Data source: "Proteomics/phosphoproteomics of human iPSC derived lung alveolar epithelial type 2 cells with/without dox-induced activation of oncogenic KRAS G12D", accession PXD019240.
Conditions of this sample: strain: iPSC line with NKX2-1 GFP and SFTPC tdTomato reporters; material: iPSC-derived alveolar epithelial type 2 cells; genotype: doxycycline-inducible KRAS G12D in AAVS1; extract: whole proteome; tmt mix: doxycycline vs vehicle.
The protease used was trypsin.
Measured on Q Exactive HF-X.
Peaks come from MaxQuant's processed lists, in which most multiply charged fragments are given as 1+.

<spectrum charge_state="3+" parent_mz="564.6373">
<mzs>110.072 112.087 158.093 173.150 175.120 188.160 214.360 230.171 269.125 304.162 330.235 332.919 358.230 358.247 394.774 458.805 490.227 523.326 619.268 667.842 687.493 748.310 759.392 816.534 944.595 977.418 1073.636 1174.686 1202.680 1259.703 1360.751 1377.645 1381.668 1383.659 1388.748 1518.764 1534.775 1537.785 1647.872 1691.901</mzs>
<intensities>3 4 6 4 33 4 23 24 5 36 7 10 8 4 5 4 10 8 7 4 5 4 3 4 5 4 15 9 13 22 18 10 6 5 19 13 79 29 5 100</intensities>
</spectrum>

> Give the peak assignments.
{"y1 +R": 175.12, "y2 +E": 304.16, "y4 +GE": 490.23, "y5 +E": 619.27, "y6 +E": 748.31, "y8 +TQ": 977.42, "y9^2+ +K[TMT6plex]": 667.84, "b1 +[TMT6plex]-Q": 358.23, "b2^2+ +K[TMT6plex]": 358.25, "b3 +T": 816.53, "b4 +Q": 944.60, "b5 +E": 1073.64, "b6 +E": 1202.68, "b7 +G": 1259.70, "b8 +E": 1388.75, "b9^2+ +E": 759.39, "y1-NH3": 158.09, "a1": 330.24, "a2": 687.49, "a6": 1174.69, "a8": 1360.75, "parent": 1691.90, "immonium R-NH3": 112.09, "intact tag": 230.17}

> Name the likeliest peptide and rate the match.
- [TMT6plex]-QK[TMT6plex]TQEEGEER: 0.99

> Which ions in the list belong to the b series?
b1, b2, b3, b4, b5, b6, b7, b8 and b9.

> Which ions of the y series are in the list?
y1, y2, y4, y5, y6, y8 and y9.

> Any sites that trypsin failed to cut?
Missed after K2; count 1.